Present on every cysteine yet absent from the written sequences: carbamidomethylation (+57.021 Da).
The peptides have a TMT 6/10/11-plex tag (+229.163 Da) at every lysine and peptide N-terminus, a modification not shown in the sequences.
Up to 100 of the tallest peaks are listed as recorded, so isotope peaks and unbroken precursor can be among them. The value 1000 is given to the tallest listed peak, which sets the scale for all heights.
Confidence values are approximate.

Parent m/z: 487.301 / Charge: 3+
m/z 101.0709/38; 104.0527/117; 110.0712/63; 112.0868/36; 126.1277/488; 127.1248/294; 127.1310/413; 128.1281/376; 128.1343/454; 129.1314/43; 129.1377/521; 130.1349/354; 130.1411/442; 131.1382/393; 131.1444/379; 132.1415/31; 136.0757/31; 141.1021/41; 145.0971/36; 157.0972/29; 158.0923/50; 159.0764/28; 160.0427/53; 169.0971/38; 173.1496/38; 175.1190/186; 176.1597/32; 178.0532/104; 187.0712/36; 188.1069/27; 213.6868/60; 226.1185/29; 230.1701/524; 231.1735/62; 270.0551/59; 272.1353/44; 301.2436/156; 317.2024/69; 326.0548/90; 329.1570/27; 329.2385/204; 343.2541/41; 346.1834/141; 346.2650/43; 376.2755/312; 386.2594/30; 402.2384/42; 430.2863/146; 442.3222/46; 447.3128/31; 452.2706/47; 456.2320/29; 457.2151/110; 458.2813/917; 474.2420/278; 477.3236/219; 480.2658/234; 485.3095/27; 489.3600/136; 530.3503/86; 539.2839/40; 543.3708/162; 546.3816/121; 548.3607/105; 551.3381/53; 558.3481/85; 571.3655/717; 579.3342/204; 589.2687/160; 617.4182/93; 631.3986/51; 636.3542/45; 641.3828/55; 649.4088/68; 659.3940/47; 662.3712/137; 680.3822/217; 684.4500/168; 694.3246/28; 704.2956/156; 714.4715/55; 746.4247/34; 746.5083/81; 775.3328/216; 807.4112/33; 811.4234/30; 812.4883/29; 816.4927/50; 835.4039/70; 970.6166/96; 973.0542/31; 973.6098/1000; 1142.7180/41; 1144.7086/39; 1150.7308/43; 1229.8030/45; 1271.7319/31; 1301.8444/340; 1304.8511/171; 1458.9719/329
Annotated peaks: 376.2755 [y1]; 489.3600 [y2]; 546.3816 [y3]; 617.4182 [y4]; 714.4715 [y5]; 343.2541 [b1]; 430.2863 [b2]; 558.3481 [b3]; 659.3940 [b4]; 746.4247 [b5]; 641.3828 [b4-H2O]; 530.3503 [a3]; 631.3986 [a4]; 101.0709 [imm Q]; 230.1701 [cleaved tag]; 126.1277 [reporter ion]; 127.1248 [reporter ion]; 127.1310 [reporter ion]; 128.1281 [reporter ion]; 128.1343 [reporter ion]; 129.1314 [reporter ion]; 129.1377 [reporter ion]; 130.1349 [reporter ion]; 130.1411 [reporter ion]; 131.1382 [reporter ion]; 131.1444 [reporter ion]; 132.1415 [reporter ion iso1]; 231.1735 [cleaved tag iso1]
Best candidate: LSQTSPAGLK
Posterior probability: 90%
Alternative assignments: none found
Modifications: only the fixed ones
Chemical formula: C59[13C]8H116N14[15N]2O19
Theoretical neutral mass: 1458.8812 Da
Intensity explained: 41%
Cleavages seen: 9 of 9
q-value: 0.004
Protein match: Integrator complex subunit 5 (INTS5, Q6P9B9)
Position in protein: 677-686
Taxon: Homo sapiens
Order not shown by the fragments: none

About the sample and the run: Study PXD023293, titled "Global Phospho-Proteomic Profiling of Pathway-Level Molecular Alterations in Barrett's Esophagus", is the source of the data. The sample was prepared from Homo sapiens. The sample: material: esophageal biopsy; multiplexed: Barrett's esophagus, paired adjacent normal and non-Barrett's control biopsies. The peptides come from proteins digested with trypsin. The instrument used was Q Exactive HF-X. Multiply charged fragments may be listed at their singly charged m/z, since the data were charge-deconvoluted.